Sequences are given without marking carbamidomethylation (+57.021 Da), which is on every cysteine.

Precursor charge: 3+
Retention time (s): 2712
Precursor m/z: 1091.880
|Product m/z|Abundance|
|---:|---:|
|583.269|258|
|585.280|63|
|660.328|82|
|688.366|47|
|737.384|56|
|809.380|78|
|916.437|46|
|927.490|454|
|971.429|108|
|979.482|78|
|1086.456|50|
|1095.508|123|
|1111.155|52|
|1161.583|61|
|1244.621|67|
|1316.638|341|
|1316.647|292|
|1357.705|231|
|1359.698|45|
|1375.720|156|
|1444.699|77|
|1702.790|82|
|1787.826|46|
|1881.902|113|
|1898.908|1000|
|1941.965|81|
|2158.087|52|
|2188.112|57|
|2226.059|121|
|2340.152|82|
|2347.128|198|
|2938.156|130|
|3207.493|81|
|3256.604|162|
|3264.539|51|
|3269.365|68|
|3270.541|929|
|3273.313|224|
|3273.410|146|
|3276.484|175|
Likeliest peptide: VAAGTGISNYINTIPVEEQPEYPGNLELER
Conf.: 60%
Runners-up: other 40%
Annotated peaks: y(8) = 927.490; y(11) = 1316.647; y(12) = 1444.699; y(14) = 1702.790; y(16) = 1898.908; y(20) = 2340.152; b(12) = 1161.583; b(14) = 1375.720; b(22) = 2347.128; y(16)-NH3 = 1881.902; b(10)-H2O = 916.437; b(13)-H2O = 1244.621; b(14)-H2O = 1357.705; PVEEQ internal = 583.269

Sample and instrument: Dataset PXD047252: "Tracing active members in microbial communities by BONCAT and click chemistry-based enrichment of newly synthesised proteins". Organisms in this study: Saccharomyces cerevisiae and Escherichia coli str. K-12 substr. W3110. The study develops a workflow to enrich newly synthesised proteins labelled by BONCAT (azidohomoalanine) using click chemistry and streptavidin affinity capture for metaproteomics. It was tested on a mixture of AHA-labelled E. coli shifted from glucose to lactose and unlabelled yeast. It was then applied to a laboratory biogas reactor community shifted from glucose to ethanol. The sample: extract: newly synthesised protein eluate (amino acid-blocked streptavidin beads). Digestion: trypsin. Data acquired on Bruker Daltonics timsTOF series.